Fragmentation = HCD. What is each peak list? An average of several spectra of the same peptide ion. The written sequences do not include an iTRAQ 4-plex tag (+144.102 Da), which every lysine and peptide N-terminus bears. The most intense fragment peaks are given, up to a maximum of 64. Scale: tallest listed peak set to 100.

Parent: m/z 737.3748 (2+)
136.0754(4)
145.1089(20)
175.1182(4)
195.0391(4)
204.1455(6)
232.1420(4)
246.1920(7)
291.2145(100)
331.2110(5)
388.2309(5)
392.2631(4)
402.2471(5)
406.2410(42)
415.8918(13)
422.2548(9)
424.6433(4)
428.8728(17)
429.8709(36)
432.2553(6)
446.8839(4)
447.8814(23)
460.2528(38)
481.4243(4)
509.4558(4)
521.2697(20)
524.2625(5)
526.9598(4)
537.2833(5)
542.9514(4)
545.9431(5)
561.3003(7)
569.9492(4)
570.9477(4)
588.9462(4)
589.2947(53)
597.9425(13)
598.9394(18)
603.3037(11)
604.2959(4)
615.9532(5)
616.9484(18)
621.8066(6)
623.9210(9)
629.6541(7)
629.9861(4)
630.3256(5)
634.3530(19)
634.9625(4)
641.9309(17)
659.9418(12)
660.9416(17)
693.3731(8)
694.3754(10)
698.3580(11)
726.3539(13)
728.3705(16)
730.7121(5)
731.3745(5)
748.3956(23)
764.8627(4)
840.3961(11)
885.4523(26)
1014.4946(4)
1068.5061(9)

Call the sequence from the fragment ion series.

Precursor record: m/z 737.3748 | charge 2+ | neutral mass 1472.735 Da.

In the y series, reading runs from the C-terminus and begins at water plus a proton (19.018):
y1 291.2145: +272.1967 = K(+144.10)
y2 406.2410: +115.0265 = D
y3 521.2697: +115.0287 = D
y4 634.3530: +113.0833 = L/I
y5 748.3956: +114.0426 = N
y6 885.4523: +137.0567 = H
y7 1014.4946: +129.0423 = E
Last y ion to whole peptide (MH+): 459.25 = an open gap

From a start of one proton (1.007), the b ions read from the N-terminal end:
b1 232.1420: +231.1347 = S with the terminal +144.10
b2 331.2110: +99.0690 = V
b3 460.2528: +129.0418 = E
b4 589.2947: +129.0419 = E
b5 726.3539: +137.0592 = H
b6 840.3961: +114.0422 = N
b8 1068.5061: +228.1100 = maybe D + L/I, or E + V, or M + P; order not shown
Whole peptide (MH+, less water) minus the last b ion: 387.23 = maybe D + K(+144.10); order not shown

Assigned peptide SVEEHNIDDK, theoretical mass 1472.735 Da. The ladders do not distinguish L from I.

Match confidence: high, 99%
Matched peaks: 145.1089 (tag ion), 204.1455 (a1), 232.1420 (b1), 291.2145 (y1), 331.2110 (b2), 388.2309 (y2-H2O), 406.2410 (y2), 432.2553 (a3), 460.2528 (b3), 521.2697 (y3), 561.3003 (a4), 589.2947 (b4), 621.8066 (y9++), 634.3530 (y4), 698.3580 (a5), 726.3539 (b5), 728.3705 (prec-H2O++), 731.3745 (y5-NH3), 748.3956 (y5), 840.3961 (b6), 885.4523 (y6), 1014.4946 (y7), 1068.5061 (b8)